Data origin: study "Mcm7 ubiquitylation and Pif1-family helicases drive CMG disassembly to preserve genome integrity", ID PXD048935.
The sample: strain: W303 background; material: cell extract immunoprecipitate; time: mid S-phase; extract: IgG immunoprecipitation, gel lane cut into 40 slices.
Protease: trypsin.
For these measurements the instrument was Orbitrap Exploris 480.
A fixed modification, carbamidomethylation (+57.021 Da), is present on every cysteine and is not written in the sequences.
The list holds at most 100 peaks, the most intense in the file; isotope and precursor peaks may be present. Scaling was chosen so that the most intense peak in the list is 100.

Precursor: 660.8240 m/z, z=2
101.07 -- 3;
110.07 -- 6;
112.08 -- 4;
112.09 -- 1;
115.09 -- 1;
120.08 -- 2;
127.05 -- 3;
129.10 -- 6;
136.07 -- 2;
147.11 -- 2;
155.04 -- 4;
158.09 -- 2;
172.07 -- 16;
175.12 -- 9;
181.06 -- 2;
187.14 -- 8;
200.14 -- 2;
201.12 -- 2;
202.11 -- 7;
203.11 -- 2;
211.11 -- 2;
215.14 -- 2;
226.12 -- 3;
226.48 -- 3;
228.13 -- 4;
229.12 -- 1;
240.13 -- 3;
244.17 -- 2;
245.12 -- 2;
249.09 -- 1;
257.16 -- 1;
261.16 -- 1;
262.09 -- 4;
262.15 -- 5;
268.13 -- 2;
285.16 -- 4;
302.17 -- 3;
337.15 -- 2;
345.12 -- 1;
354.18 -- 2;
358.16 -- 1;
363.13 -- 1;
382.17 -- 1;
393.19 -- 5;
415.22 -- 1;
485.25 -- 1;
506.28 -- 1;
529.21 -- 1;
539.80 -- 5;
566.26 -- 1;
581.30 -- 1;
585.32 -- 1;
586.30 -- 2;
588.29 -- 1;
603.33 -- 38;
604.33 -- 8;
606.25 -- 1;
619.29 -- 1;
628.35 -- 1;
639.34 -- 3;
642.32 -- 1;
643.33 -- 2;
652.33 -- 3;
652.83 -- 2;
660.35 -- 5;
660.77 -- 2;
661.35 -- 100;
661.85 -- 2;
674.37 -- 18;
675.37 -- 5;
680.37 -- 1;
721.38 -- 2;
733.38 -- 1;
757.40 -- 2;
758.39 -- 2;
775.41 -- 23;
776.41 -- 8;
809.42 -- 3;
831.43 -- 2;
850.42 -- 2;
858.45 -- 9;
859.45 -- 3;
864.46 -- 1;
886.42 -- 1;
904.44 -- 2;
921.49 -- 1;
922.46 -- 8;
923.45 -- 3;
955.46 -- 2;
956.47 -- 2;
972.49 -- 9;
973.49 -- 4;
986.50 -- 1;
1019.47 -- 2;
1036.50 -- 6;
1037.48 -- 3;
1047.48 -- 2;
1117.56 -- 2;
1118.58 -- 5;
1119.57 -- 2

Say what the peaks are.
| m/z | ion |
|---|---|
| 175.12 | y1 |
| 262.15 | y2 |
| 393.19 | y3 |
| 506.28 | y4 |
| 603.33 | y5 |
| 674.37 | y6 |
| 775.41 | y7 |
| 922.46 | y8 |
| 1036.50 | y9 |
| 172.07 | b2 |
| 285.16 | b3 |
| 158.09 | y1-NH3 |
| 245.12 | y2-NH3 |
| 585.32 | y5-H2O |
| 586.30 | y5-NH3 |
| 757.40 | y7-H2O |
| 758.39 | y7-NH3 |
| 858.45 | y8-CH4SO |
| 904.44 | y8-H2O |
| 972.49 | y9-CH4SO |
| 1019.47 | y9-NH3 |
| 155.04 | b2-NH3 |
| 268.13 | b3-NH3 |
| 382.17 | b4-NH3 |
| 529.21 | b5-NH3 |
| 864.46 | b9-CH4SO |
| 257.16 | a3 |
| 200.14 | int(NL-CO) |
| 228.13 | int(NL) |
| 249.09 | int(M[+15.9949]T) |
| 262.09 | int(NM[+15.9949]) |
| 112.09 | imm. R-NH3 |
| 604.33 | y5 M+1 |
| 675.37 | y6 M+1 |
| 776.41 | y7 M+1 |
| 859.45 | y8-CH4SO M+1 |
| 923.45 | y8 M+1 |
| 973.49 | y9-CH4SO M+1 |

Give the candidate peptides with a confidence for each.
GNLNM[+15.9949]TAPIMSR
Confidence in the match: 0.99

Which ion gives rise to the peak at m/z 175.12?
The ion y1 gives the peak at m/z 175.12; it corresponds to the last residue (R), charge 1+.